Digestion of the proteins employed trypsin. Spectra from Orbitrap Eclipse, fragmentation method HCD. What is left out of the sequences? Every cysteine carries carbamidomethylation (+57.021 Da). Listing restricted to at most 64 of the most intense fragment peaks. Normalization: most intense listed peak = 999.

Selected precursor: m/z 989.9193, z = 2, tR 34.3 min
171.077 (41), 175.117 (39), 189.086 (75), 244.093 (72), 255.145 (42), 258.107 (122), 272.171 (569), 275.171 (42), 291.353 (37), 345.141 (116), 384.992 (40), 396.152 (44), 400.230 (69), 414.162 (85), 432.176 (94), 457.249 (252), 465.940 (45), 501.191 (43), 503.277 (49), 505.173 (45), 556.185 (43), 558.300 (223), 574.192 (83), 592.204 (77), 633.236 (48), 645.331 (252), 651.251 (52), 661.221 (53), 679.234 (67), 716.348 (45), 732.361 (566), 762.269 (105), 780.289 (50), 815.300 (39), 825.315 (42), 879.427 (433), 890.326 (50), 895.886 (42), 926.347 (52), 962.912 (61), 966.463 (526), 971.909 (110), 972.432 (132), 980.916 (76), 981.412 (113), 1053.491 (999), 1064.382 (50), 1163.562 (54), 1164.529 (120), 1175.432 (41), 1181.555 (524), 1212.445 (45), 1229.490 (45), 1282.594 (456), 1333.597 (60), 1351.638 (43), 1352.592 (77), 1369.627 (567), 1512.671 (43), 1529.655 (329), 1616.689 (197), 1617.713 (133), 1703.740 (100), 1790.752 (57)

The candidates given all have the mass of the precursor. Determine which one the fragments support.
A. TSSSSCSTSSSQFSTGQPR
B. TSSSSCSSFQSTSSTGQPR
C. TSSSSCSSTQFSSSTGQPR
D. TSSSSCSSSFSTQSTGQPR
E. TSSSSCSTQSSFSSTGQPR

The peptide is TSSSSCSTQSSFSSTGQPR (E).

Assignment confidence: secure, 99%
Fragment matches: 175.12 (y1); 272.17 (y2); 400.23 (y3); 457.25 (y4); 558.30 (y5); 645.33 (y6); 732.36 (y7); 879.43 (y8); 966.46 (y9); 1053.49 (y10); 1181.56 (y11); 1282.59 (y12); 1369.63 (y13); 1529.66 (y14); 1616.69 (y15); 1703.74 (y16); 1790.75 (y17); 895.89 (y17^2); 189.09 (b2); 926.35 (b9); 255.15 (y2-NH3); 1164.53 (y11-NH3); 1352.59 (y13-NH3); 171.08 (b2-H2O); 258.11 (b3-H2O); 345.14 (b4-H2O); 432.18 (b5-H2O); 592.20 (b6-H2O); 679.23 (b7-H2O); 780.29 (b8-H2O); 980.92 (precursor-H2O^2); 981.41 (precursor-NH3^2)